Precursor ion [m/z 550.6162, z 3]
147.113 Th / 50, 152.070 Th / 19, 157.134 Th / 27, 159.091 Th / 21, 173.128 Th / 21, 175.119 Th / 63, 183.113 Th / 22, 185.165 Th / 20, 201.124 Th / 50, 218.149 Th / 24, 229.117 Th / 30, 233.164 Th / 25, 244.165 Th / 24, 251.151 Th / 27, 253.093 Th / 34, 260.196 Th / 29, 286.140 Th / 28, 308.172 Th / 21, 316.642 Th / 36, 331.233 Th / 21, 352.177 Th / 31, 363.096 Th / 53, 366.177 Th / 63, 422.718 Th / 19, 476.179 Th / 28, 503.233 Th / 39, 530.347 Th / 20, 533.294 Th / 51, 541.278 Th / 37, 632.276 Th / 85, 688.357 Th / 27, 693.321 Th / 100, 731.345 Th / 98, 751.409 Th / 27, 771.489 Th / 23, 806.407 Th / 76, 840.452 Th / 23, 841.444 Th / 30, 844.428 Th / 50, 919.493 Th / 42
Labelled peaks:
147.113  y1
218.149  y2
331.233  y3
533.294  y5
693.321  y6
806.407  y7
919.493  y8
253.093  b2
366.177  b3
503.233  b4
632.276  b5
316.642  b5++
731.345  b6
844.428  b7
422.718  b7++
201.124  y2-NH3
229.117  int. EV
251.151  int. HL
363.096  int. C(cam)SD
476.179  int. LC(cam)SD
Likeliest peptide: DHLHEVLLC(cam)SDLAK
How sure: 0.99
Also possible: none found
Modifications: carbamidomethylation on C9
Chemical formula: C71H116N20O23S
Theoretical neutral mass: 1648.8243 Da
Mass error: +1.5 ppm
Bonds covered: 11 of 13
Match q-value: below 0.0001
Measured neutral mass: 1648.827 Da

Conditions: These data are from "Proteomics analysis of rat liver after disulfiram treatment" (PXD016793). Sample origin: Rattus norvegicus. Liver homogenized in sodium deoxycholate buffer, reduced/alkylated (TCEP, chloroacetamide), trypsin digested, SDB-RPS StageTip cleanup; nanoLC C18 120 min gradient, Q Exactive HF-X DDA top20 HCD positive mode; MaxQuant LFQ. Recorded for this sample: strain: Sprague-Dawley; material: liver; treatment: disulfiram; dose: 100 mg/kg body weight; medium: standard diet; time: 12 weeks. Protease for the digest: trypsin. Tandem mass spectra were obtained by HCD.